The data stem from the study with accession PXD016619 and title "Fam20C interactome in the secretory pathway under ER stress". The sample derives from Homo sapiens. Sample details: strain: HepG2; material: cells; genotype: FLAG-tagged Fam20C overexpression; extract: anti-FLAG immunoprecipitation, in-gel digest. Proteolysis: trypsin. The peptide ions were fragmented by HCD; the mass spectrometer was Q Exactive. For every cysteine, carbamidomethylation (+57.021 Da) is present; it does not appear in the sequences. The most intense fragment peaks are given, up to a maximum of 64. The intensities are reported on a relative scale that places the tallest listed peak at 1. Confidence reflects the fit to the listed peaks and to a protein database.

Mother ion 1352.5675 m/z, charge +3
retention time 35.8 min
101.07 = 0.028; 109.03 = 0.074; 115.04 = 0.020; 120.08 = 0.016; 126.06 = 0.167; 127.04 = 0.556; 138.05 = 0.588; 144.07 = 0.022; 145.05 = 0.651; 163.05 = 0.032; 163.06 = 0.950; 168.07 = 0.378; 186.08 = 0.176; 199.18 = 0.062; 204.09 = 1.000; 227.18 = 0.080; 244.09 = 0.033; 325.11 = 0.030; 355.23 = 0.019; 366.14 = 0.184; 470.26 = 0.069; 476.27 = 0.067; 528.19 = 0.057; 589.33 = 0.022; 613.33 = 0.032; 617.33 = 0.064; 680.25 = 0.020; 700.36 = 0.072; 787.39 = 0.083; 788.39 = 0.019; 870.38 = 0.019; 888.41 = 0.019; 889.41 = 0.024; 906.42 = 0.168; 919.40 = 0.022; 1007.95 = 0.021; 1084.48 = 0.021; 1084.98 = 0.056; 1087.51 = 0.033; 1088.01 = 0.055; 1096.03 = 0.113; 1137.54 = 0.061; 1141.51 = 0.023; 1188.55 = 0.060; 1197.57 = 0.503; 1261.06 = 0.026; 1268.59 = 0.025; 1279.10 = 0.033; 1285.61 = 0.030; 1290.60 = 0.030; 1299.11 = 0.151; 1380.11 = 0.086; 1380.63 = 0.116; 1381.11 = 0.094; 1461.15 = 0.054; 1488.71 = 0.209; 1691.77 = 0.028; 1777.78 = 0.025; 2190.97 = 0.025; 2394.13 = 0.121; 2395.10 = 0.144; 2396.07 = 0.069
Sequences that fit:
* ILQDFSSDPSSN(+1864.63)LSSHSLEK - 90%
PTMs: an N-glycan of composition HexNAc2Hex9 on N12; Elemental formula: C163H263N27O91; Calculated mass: 4054.6782 Da; Explained intensity: 53%; Cleavages seen: 9 of 19; Measured neutral mass: 4054.681 Da; Residues whose order the peaks leave open: S6-D8, P9-L13, S17-K20
What each peak is:
mz,ion
204.09,HexNAc oxonium
138.05,HexNAc fragment oxonium
1197.57,Y1^2
168.07,HexNAc-2H2O oxonium
366.14,HexHexNAc oxonium
186.08,HexNAc-H2O oxonium
906.42,b8
1299.11,Y2^2
2394.13,Y1
1096.03,Y0^2
1380.11,Y3^2
787.39,y7
227.18,b2
700.36,y6
470.26,b4
476.27,y4
617.33,b5
199.18,a2
528.19,Hex2HexNAc oxonium
1461.15,Y4^2
244.09,int(QD)
613.33,y5
101.07,imm. Q
1268.59,y12-NH3
144.07,HexNAc fragment oxonium
589.33,a5
355.23,b3
888.41,b8-H2O
120.08,imm. F